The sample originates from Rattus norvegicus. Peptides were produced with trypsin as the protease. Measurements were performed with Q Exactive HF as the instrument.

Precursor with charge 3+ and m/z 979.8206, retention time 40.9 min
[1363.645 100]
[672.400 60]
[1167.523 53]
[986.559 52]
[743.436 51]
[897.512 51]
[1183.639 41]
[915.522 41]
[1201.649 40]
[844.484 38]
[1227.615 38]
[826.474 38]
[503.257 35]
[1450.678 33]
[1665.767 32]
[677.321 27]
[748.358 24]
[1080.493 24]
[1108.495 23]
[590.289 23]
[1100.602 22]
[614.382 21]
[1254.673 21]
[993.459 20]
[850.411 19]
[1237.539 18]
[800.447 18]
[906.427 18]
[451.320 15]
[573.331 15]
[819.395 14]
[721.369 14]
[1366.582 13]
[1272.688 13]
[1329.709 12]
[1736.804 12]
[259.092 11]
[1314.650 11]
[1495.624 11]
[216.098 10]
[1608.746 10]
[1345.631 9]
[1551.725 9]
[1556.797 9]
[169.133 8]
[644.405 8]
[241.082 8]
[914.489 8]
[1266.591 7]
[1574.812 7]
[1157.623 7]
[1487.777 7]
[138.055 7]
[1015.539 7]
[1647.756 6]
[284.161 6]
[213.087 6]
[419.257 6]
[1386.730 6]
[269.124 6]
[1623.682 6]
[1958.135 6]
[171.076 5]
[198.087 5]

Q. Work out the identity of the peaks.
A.
mz,ion
503.257,y5
590.289,y6
677.321,y7
748.358,y8
819.395,y9
906.427,y10
993.459,y11
1080.493,y12
1167.523,y13
1266.591,y14
1363.645,y15
1450.678,y16
1551.725,y17
1608.746,y18
1665.767,y19
1736.804,y20
419.257,b2
573.331,b4
672.400,b5
743.436,b6
844.484,b7
915.522,b8
986.559,b9
1100.602,b10
1201.649,b11
1272.688,b12
1329.709,b13
1386.730,b14
1487.777,b15
1574.812,b16
1345.631,y15-H2O
1647.756,y19-H2O
826.474,b7-H2O
897.512,b8-H2O
1183.639,b11-H2O
1254.673,b12-H2O
1556.797,b16-H2O
644.405,a5
198.087,internal NT-H2O
216.098,internal NT
284.161,internal SPV

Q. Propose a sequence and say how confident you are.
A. (+304.21)-GGPGVATAANTAGGTSPVSSSSAASSPSSGR (0.99)
Looks chimeric with: (+304.21)-TEGEEEEEEEQSPDTNGEYK(+304.21), 3+, precursor 979.78. Ions: y1 451.320, y2 614.382, b4 721.369, y4 800.447, b5 850.411, y5 914.489, y6 1015.539, b7 1108.495, y8 1227.615, b8 1237.539, y9 1314.650, b9 1366.582, b10 1495.624, b11 1623.682